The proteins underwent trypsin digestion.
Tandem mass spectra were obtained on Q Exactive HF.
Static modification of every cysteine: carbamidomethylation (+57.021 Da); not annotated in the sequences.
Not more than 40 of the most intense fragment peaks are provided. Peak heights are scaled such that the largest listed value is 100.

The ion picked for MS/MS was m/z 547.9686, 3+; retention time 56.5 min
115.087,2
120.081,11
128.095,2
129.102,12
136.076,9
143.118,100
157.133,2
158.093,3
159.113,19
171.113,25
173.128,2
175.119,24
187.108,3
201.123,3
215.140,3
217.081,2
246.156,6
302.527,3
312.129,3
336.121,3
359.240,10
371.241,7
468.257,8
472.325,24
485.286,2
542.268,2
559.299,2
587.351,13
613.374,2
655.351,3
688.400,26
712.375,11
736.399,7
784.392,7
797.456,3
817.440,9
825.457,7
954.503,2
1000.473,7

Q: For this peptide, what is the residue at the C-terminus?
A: That is arginine (R).

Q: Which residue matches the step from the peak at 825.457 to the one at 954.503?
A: The gap is 129.046, which matches glutamate (E), residue mass 129.043.

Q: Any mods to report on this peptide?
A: No.

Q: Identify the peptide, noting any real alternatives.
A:
  AVGDRVNLETDILAR (99%)

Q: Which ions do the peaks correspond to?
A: 175.119 = y1 +R, 246.156 = y2 +A, 359.240 = y3 +L, 472.325 = y4 +I, 587.351 = y5 +D, 688.400 = y6 +T, 817.440 = y7 +E, 736.399 = y13++, 171.113 = b2 +AV, 712.375 = b7, 825.457 = b8 +L, 954.503 = b9 +E, 158.093 = y1-NH3, 143.118 = a2, 217.081 = TD internal

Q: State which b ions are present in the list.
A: b2, b7, b8 and b9.

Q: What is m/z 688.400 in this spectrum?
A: At m/z 688.400: y6, corresponding to the last 6 residues (TDILAR), charge 1+.